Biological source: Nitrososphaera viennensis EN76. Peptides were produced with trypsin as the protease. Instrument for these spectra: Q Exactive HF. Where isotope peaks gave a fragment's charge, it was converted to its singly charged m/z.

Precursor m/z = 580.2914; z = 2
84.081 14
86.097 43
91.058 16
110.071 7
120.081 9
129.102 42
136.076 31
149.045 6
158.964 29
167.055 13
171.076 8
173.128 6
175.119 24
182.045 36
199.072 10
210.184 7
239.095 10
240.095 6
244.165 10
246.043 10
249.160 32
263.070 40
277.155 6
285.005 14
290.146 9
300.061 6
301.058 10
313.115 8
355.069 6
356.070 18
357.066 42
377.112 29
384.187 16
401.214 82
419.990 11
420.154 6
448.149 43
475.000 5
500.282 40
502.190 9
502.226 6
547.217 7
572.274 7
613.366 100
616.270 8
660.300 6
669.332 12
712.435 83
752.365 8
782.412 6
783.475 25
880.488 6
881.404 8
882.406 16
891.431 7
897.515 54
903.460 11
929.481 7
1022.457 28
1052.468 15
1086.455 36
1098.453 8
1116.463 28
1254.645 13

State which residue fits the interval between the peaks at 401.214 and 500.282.
Peak-to-peak difference 99.068; matches valine (V), residue mass 99.068.

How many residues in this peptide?
10 residues.

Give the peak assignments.
175.119 y1+ +R, 401.214 y3+ +PE, 500.282 y4+ +V, 613.366 y5+ +L, 712.435 y6+ +V, 783.475 y7+ +A, 897.515 y8+ +N, 263.070 b2+ +DM[Oxidation], 377.112 b3+ +N, 448.149 b4+ +A, 547.217 b5+ +V, 660.300 b6+ +L, 384.187 y3-NH3+, 880.488 y8-NH3+, 199.072 b2-CH4SO+, 313.115 b3-CH4SO+, 420.154 a4+, 86.097 L/I immonium

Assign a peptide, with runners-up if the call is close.
DM[Oxidation]NAVLVPER - 0.99

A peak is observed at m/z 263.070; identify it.
m/z 263.070 corresponds to b2+, i.e. the first 2 residues (DM), charge 1+.